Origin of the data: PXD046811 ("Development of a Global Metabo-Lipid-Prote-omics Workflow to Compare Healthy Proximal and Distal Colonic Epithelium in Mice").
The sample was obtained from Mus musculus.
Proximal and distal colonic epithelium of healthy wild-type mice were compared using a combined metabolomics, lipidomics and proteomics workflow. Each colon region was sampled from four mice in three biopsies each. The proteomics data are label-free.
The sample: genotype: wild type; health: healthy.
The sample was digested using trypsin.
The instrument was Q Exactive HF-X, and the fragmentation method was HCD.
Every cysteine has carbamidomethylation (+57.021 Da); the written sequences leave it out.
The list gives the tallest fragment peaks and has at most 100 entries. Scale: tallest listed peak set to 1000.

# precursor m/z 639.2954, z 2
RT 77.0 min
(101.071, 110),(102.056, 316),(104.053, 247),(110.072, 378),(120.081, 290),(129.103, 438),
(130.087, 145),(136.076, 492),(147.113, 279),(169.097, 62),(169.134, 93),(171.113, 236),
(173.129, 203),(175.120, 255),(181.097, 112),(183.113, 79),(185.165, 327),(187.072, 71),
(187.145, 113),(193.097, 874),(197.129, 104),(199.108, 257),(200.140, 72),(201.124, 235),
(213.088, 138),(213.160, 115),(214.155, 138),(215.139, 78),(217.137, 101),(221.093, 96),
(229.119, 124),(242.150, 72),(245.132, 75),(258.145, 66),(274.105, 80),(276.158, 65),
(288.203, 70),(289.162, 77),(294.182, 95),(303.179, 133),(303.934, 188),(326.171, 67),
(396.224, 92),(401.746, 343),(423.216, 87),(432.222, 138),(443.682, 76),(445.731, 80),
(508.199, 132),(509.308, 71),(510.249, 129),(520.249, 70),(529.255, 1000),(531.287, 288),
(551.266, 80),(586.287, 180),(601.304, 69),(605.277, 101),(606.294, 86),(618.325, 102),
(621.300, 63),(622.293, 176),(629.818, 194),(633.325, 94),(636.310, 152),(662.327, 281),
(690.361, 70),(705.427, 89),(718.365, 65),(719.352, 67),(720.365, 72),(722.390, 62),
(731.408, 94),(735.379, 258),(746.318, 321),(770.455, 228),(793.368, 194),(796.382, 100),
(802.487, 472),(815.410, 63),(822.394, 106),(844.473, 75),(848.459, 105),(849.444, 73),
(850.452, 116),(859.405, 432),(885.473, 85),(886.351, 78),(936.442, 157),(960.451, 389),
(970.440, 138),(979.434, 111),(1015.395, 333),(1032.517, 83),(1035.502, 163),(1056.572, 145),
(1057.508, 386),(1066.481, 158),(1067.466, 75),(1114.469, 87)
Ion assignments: 147.11 -> y(1) | 276.16 -> y(2) | 586.29 -> y(4) | 746.32 -> y(5) | 859.41 -> y(6) | 960.45 -> y(7) | 1057.51 -> y(8) | 529.26 -> y(8)^2 | 221.09 -> b(2) | 129.10 -> y(1)-H2O | 130.09 -> y(1)-NH3 | 258.15 -> y(2)-H2O | 520.25 -> y(8)-H2O^2 | 193.10 -> a(2) | 102.06 -> imm(E) | 120.08 -> imm(F) | 136.08 -> imm(Y)
Putative peptide: GYPTICYFEK
How sure: 99%
Mods: only the fixed ones; Share of listed intensity explained: 34%; Bonds covered: 7 of 9; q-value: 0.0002; Protein match: Protein disulfide-isomerase A5 (Pdia5, Q921X9); Taxon: Mus musculus; Precursor neutral mass: 1276.576 Da; Stretches of unproven order: G1-Y2, Y7-F8
Probably mixed in: EGHQVALLSGEMMVEQR, 3+, precursor 638.64. Ions: 175.12 -> y(1) | 187.07 -> b(2) | 303.18 -> y(2) | 432.22 -> y(3) | 531.29 -> y(4) | 622.29 -> b(6) | 662.33 -> y(5) | 735.38 -> b(7) | 793.37 -> y(6) | 848.46 -> b(8) | 979.43 -> y(8)